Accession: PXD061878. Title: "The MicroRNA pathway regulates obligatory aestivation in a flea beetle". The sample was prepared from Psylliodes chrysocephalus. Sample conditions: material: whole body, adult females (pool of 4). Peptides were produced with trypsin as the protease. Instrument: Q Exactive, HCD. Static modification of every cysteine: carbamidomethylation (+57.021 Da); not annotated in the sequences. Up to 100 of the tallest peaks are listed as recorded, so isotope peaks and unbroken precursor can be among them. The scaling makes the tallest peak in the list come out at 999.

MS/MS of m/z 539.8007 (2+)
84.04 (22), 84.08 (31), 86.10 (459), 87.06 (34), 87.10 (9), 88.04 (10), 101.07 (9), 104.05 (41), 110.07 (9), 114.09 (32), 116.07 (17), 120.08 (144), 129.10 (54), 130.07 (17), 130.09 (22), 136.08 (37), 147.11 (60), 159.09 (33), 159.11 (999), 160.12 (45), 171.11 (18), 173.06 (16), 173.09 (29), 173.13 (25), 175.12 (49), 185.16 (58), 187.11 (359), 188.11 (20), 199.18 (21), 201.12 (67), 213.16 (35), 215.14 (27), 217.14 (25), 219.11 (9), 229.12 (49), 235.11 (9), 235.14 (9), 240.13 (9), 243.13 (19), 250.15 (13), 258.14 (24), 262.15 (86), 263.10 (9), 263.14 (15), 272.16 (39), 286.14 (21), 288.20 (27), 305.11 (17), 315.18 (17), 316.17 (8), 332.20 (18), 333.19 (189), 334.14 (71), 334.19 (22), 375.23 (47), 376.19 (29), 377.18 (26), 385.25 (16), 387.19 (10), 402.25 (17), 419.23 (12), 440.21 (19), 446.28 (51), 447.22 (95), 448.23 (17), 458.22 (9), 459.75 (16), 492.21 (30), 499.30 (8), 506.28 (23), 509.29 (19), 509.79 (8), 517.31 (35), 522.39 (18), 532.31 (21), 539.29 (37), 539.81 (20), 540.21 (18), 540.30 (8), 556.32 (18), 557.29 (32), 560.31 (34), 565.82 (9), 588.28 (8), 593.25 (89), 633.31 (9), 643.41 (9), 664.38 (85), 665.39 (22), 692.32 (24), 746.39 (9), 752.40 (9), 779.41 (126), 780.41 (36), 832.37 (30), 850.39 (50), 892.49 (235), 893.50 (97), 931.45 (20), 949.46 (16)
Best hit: SVLDFALWK [99%]
Error: +0.9 ppm | Protein's organism: Psylliodes chrysocephalus | Observed mass: 1077.587 Da
Fragment ions:
a2 159.11
L/I immonium 86.10
b2 187.11
y7 892.49
y2 333.19
F immonium 120.08
y6 779.41
y7+i 893.50
int. LDFA 447.22
y5 664.38
int. DFA 334.14
int. LD-CO 201.12
y1 147.11
int. VL-CO 185.16
y1-H2O 129.10
y3 446.28
int. LD 229.12
a2+i 160.12
y6+i 780.41
y4 517.31
int. VL 213.16
W immonium 159.09
K-NH3 immonium 84.08
int. LDF 376.19
y1-NH3 130.09
y5+i 665.39
y2+i 334.19
b2+i 188.11
int. FAL 332.20
y2-H2O 315.18
int. LDFA+i 448.23
D immonium 88.04
int. DF-CO 235.11
int. DF 263.10
int. FA 219.11
L/I immonium+i 87.10
y2-NH3 316.17
Likely interfering peptide: DGLTAVIVGTVTDDSR (3+), giving b2 173.06, y1 175.12, y2 262.15, b3 286.14, y3 377.18, b4 387.19, y4 492.21, b6 557.29, y5 593.25, y6 692.32, y8 850.39, y9 949.46